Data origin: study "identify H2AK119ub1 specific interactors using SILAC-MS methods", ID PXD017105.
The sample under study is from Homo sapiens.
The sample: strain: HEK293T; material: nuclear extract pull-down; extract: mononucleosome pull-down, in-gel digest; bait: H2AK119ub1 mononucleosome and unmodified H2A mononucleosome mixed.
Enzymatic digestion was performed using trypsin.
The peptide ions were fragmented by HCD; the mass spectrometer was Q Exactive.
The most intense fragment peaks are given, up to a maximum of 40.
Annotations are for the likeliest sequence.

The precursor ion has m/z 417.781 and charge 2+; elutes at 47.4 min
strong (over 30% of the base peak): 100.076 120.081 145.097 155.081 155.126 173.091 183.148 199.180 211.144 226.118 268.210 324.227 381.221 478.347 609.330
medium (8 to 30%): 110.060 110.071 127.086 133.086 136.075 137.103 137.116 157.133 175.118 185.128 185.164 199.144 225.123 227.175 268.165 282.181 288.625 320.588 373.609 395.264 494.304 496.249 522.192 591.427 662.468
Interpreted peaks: y_1-H2O = 137.116; a_2 = 145.097; b_2-H2O = 155.081; y_1 = 155.126; b_2 = 173.091; b_3-H2O = 226.118; y_2 = 268.210; int. ALP = 282.181; int. LPL = 324.227; int. ALPL = 395.264; y_4 = 478.347; y_5 = 591.427; y_6 = 662.468
Peptide: ATALPLLK[Label:13C(6)15N(2)] [0.99]
PTMs: a heavy SILAC label on K8
Molecular formula: C33[13C]6H71N7[15N]2O10
Calculated monoisotopic mass: 833.5466 Da
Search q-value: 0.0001
Source protein: RNA 3'-terminal phosphate cyclase-like protein (RCL1, Q9Y2P8)
Residues: 134-141
Protein's organism: Homo sapiens
Observed mass: 833.547 Da
Stretches of unproven order: A1-T2, P5-L6